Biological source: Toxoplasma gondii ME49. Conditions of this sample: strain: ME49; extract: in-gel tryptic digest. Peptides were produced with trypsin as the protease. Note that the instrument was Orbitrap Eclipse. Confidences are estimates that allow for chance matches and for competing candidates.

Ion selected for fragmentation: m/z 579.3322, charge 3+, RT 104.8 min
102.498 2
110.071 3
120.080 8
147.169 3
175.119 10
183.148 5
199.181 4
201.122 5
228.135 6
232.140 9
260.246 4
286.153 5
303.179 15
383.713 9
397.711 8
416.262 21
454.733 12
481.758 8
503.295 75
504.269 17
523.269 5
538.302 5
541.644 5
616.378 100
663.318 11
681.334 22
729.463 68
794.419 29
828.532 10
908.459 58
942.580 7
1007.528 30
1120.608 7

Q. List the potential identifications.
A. GGGHTLSALNVLLSLAGR 99%

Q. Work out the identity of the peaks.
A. 175.119 = y1+ | 232.140 = y2+ | 303.179 = y3+ | 416.262 = y4+ | 503.295 = y5+ | 616.378 = y6+ | 729.463 = y7+ | 828.532 = y8+ | 942.580 = y9+ | 523.269 = b6+ | 681.334 = b8+ | 794.419 = b9+ | 397.711 = b9++ | 908.459 = b10+ | 454.733 = b10++ | 1007.528 = b11+ | 504.269 = b11++ | 1120.608 = b12+ | 286.153 = y3-NH3+ | 663.318 = b8-H2O+ | 201.122 = LS internal | 228.135 = LN internal | 110.071 = immonium H

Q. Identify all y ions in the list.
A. y1, y2, y3, y4, y5, y6, y7, y8 and y9.

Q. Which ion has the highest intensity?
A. The peak at m/z 616.378 is the ion y6+, which here means the last 6 residues (LSLAGR), charge 1+.

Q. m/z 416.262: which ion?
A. The peak at m/z 416.262 is the ion y4+, which here means the last 4 residues (LAGR), charge 1+.

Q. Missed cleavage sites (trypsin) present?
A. There are none.